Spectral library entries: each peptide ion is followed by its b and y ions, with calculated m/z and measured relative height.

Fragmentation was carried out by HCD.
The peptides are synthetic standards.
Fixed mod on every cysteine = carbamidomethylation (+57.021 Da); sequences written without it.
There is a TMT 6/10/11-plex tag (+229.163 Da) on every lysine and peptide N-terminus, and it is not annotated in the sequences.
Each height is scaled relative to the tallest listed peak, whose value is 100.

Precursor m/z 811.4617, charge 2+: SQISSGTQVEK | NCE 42
- (317.202 58) b1
- (376.276 70) y1
- (445.261 100) b2
- (505.318 40) y2
- (558.345 34) b3
- (604.387 19) y3
- (645.377 30) b4
- (732.409 21) b5
- (789.430 21) b6
- (833.493 5) y5
- (890.478 22) b7
- (977.547 14) y7
- (1018.537 21) b8
- (1064.578 22) y8
- (1117.605 13) b9
- (1177.663 6) y9
- (1246.648 8) b10

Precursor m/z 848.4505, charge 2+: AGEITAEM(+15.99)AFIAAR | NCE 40
- (175.119 61) y1
- (246.156 13) y2
- (301.207 37) b1
- (317.193 15) y3
- (358.229 19) b2
- (430.277 10) y4
- (487.271 100) b3
- (577.346 10) y5
- (600.355 39) b4
- (648.383 24) y6
- (701.403 55) b5
- (772.440 51) b6
- (901.483 40) b7

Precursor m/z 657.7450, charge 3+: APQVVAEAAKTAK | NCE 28
- (301.207 77) b1
- (376.276 19) y1
- (398.260 4) b2
- (447.313 12) y2
- (453.313 7) y4^2
- (488.831 9) y5^2
- (524.350 23) y6^2
- (526.319 13) b3
- (548.361 22) y3
- (588.871 8) y7^2
- (624.390 20) y8^2
- (625.387 21) b4
- (673.924 23) y9^2
- (712.437 12) b10^2
- (723.458 16) y10^2
- (724.456 13) b5
- (762.961 5) b11^2
- (787.488 7) y11^2
- (795.493 6) b6
- (798.480 4) b12^2
- (836.014 100) y12^2
- (905.618 9) y4
- (924.535 10) b7
- (976.656 9) y5
- (995.572 4) b8
- (1047.693 9) y6
- (1066.609 4) b9
- (1176.735 9) y7
- (1247.772 13) y8
- (1346.841 8) y9
- (1445.909 3) y10

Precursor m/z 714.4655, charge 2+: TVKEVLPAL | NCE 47
- (132.102 2) y1
- (203.139 7) y2
- (300.192 13) y3
- (331.218 27) b1
- (413.276 1) y4
- (430.286 16) b2
- (458.797 100) b4^2
- (508.331 21) b5^2
- (564.873 4) b6^2
- (613.400 1) b7^2
- (787.544 7) b3
- (916.587 11) b4
- (1015.655 2) b5

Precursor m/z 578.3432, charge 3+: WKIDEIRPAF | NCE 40
- (166.086 10) y1
- (334.176 32) y3
- (387.257 25) b2^2
- (416.250 17) b1
- (443.799 10) b3^2
- (501.313 94) b4^2
- (565.834 100) b5^2
- (603.361 48) y5
- (622.376 40) b6^2
- (659.390 22) y9^2
- (732.404 45) y6
- (847.431 13) y7
- (960.515 13) y8

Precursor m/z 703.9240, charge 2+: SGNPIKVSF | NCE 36
- (253.118 3) y2
- (317.202 17) b1
- (374.224 16) b2
- (488.267 81) b3
- (528.334 100) b6^2
- (577.869 54) b7^2
- (585.319 17) b4
- (621.385 32) b8^2
- (698.403 35) b5
- (709.445 38) y4
- (822.529 6) y5
- (919.581 60) y6
- (1033.624 7) y7
- (1090.646 17) y8

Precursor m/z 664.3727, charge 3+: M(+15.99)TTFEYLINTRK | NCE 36
- (266.692 3) y2^2
- (317.216 8) y3^2
- (374.237 6) y4^2
- (376.276 39) y1
- (377.206 8) b1
- (430.779 5) y5^2
- (478.253 4) b2
- (487.321 6) y6^2
- (532.377 2) y2
- (568.853 38) y7^2
- (579.301 5) b3
- (633.374 20) y8^2
- (706.909 26) y9^2
- (726.369 9) b4
- (747.467 11) y4
- (757.432 100) y10^2
- (807.956 42) y11^2
- (855.412 21) b5
- (860.552 13) y5
- (973.636 10) y6
- (1018.475 13) b6
- (1131.559 6) b7
- (1136.699 10) y7
- (1244.643 1) b8
- (1265.741 8) y8
- (1412.810 6) y9
- (1513.858 2) y10

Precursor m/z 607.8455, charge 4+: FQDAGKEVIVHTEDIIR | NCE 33
- (175.119 17) y1
- (377.239 4) b1
- (401.287 18) y3
- (442.235 25) y7^2
- (491.769 5) y8^2
- (505.297 4) b2
- (516.314 13) y4
- (553.324 21) b6^2
- (561.659 7) b11^3
- (580.007 1) y13^3
- (595.342 9) b12^3
- (597.846 2) y10^2
- (617.845 81) b7^2
- (620.324 29) b3
- (645.357 27) y5
- (667.379 83) b8^2
- (676.698 18) b14^3
- (691.361 3) b4
- (714.393 3) b15^3
- (723.922 100) b9^2
- (746.404 72) y6
- (752.088 4) b16^3
- (773.456 78) b10^2
- (841.985 2) b11^2
- (883.463 42) y7
- (982.532 14) y8
- (1095.616 4) y9

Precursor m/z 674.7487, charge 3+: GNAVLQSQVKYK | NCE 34
- (287.192 21) b1
- (376.276 62) y1
- (401.235 31) b2
- (448.802 28) y3^2
- (472.272 69) b3
- (498.336 31) y4^2
- (539.339 62) y2
- (562.366 15) y5^2
- (571.340 100) b4
- (605.882 36) y6^2
- (669.911 31) y7^2
- (684.424 62) b5
- (726.453 36) y8^2
- (742.453 44) b10^2
- (775.987 15) y9^2
- (811.506 10) y10^2
- (812.483 28) b6
- (823.985 13) b11^2
- (868.527 5) y11^2
- (896.597 28) y3
- (899.515 10) b7
- (995.665 15) y4
- (1027.573 10) b8
- (1123.724 5) y5
- (1126.642 8) b9
- (1210.756 10) y6
- (1338.815 5) y7
- (1451.899 5) y8